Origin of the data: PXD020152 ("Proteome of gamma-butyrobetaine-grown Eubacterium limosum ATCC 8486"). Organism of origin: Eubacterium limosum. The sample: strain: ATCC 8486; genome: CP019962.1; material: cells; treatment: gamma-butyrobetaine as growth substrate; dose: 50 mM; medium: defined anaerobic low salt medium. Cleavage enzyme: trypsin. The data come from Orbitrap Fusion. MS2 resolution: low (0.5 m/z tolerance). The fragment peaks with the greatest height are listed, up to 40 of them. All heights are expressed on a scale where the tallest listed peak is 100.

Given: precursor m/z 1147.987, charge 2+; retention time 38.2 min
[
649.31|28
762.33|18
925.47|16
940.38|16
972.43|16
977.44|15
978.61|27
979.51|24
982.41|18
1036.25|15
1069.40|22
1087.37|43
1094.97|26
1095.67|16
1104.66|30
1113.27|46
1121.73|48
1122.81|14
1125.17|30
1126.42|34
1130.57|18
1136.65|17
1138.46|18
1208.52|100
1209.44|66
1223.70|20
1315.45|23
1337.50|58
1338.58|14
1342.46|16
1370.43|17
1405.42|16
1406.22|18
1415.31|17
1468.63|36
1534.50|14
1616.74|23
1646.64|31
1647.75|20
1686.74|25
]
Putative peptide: DESGGYAFMEPWYLTSNDGR
Match probability: 0.90
Taxon: Eubacterium limosum
Residues the ladder does not order: D1-S3, G4-Y6, A7-F8, P11-W12, T15-R20
Identified fragments:
ion	m/z
y6	649.31
y7 +L	762.33
y8 +Y	925.47
y10 +PW	1208.52
y11 +E	1337.50
y12 +M	1468.63
y14 +AF	1686.74
y17²⁺ +GGY	982.41
b10	1087.37
b12 +PW	1370.43
b14 +YL	1646.64
b9-H2O	940.38
b10-H2O	1069.40
a12	1342.46
y10 M+1	1209.44
y11 M+1	1338.58
b14 M+1	1647.75